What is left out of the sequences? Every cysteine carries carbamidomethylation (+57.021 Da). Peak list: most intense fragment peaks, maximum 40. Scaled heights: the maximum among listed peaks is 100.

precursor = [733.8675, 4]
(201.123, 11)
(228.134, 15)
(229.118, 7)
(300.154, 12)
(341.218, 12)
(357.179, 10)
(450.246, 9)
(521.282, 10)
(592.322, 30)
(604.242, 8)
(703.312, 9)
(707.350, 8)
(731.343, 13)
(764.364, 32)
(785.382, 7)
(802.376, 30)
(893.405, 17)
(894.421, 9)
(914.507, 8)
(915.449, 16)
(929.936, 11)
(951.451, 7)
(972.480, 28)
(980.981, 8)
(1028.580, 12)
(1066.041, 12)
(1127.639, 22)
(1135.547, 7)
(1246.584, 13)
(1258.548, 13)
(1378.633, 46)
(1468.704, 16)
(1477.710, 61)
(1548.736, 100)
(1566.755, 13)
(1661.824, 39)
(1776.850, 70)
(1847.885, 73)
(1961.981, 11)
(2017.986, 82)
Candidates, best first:
#1 VVSGMEAGAIGLADIAVDQNKEGDAAFQR: very strong, 99%
Modifications: none | Molecular formula: C124H202N36O44S | Theoretical neutral mass: 2931.4396 Da | Intensity explained: 79% | Neutral mass: 2931.441 Da
Annotation:
(201.123, 11) <internal-DI-CO>
(228.134, 15) <n/a>
(229.118, 7) <internal-DI>
(300.154, 12) <internal-LAD>
(341.218, 12) <n/a>
(357.179, 10) <internal-GLAD>
(450.246, 9) <y3>
(521.282, 10) <y4>
(592.322, 30) <y5>
(604.242, 8) <n/a>
(703.312, 9) <n/a>
(707.350, 8) <y6>
(731.343, 13) <b8>
(764.364, 32) <y7>
(785.382, 7) <n/a>
(802.376, 30) <b9>
(893.405, 17) <y8>
(894.421, 9) <n/a>
(914.507, 8) <n/a>
(915.449, 16) <n/a>
(929.936, 11) <n/a>
(951.451, 7) <n/a>
(972.480, 28) <b11>
(980.981, 8) <y18++>
(1028.580, 12) <n/a>
(1066.041, 12) <y20++>
(1127.639, 22) <n/a>
(1135.547, 7) <y10>
(1246.584, 13) <y11-NH3>
(1258.548, 13) <n/a>
(1378.633, 46) <y12>
(1468.704, 16) <n/a>
(1477.710, 61) <y13>
(1548.736, 100) <y14>
(1566.755, 13) <n/a>
(1661.824, 39) <y15>
(1776.850, 70) <y16>
(1847.885, 73) <y17>
(1961.981, 11) <n/a>
(2017.986, 82) <y19>

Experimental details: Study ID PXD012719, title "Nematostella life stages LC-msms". The sample comes from Nematostella vectensis. Proteolysis: trypsin. The data come from Q Exactive. Peaks come from MaxQuant's processed lists, in which most multiply charged fragments are given as 1+.